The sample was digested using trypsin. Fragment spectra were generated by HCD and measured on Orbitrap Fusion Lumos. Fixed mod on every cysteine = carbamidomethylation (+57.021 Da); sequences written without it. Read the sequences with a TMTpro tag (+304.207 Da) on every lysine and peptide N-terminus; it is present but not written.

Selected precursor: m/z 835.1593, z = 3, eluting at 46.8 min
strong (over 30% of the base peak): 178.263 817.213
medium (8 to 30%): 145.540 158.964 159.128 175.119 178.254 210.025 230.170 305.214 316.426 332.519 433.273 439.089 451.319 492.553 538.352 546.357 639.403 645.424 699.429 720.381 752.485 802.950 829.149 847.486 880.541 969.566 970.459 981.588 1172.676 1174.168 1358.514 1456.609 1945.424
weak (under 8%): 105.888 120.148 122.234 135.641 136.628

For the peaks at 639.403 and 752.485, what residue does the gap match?
Difference 113.082, in line with leucine or isoleucine (L/I) (residue mass 113.084).

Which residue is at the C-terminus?
K = lysine.

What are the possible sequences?
QLVSDENKTQLTSK
ID confidence: 99%

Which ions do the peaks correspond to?
whole tag 305.214
b1 433.273
y1 451.319
y2 538.352
b2 546.357
y3 639.403
b3 645.424
y4 752.485
precursor-18(3+) 829.149
b5 847.486
y5 880.541
y6 981.588